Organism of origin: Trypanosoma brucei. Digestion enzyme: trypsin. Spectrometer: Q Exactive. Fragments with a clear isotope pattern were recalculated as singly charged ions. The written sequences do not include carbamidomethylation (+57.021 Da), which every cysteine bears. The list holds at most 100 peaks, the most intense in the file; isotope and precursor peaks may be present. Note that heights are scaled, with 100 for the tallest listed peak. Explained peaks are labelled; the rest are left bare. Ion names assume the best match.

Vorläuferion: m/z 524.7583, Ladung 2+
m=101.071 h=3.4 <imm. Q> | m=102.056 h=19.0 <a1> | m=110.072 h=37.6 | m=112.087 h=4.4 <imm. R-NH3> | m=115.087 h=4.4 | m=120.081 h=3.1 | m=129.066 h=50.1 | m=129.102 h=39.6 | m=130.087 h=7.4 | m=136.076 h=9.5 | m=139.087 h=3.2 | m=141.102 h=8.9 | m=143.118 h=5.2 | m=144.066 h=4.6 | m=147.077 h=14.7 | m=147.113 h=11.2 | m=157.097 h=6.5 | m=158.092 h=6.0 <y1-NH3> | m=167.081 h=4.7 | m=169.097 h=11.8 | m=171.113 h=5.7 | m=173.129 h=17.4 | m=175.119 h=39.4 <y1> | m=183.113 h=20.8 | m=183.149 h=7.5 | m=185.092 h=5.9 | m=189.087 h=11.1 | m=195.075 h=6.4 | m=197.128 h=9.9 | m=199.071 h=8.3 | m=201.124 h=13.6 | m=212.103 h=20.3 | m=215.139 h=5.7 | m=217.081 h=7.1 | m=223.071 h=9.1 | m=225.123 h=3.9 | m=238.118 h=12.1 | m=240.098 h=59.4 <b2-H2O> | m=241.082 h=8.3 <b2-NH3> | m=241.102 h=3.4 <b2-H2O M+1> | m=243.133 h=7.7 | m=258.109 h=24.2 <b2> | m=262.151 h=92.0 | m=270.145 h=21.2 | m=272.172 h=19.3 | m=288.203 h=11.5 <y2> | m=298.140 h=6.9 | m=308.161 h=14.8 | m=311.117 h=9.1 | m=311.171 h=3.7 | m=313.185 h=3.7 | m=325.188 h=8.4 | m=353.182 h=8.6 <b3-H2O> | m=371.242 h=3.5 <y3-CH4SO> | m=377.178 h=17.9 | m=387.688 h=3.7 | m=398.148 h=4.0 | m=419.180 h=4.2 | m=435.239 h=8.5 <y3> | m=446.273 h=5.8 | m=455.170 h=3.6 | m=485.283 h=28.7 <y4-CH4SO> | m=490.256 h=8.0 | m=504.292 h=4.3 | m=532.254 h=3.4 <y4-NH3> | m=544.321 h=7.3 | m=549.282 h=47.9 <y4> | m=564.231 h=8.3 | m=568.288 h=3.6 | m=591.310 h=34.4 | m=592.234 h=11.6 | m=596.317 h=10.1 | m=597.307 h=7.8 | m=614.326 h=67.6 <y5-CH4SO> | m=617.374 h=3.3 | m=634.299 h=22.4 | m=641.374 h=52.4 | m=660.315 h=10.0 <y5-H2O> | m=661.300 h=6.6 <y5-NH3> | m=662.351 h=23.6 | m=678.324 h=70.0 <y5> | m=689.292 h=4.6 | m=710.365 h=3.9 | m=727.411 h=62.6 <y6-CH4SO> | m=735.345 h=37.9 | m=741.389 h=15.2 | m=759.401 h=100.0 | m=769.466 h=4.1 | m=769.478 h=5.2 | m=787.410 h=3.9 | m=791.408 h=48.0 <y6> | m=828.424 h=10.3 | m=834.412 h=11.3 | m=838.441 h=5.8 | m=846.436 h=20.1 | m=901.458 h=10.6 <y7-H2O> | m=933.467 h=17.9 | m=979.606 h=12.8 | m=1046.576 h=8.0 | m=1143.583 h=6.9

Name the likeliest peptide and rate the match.
EQIENM[+15.9949]IR
Match probability: 99%

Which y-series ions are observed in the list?
y1, y2, y3, y4, y5 and y6.

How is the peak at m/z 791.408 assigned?
It is y6 at m/z 791.408: the last 6 residues (IENMIR), charge 1+.

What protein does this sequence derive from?
Heat shock 70 kDa protein, mitochondrial, putative (Tb06.4F7.750, Q585X3), residues 530 to 537.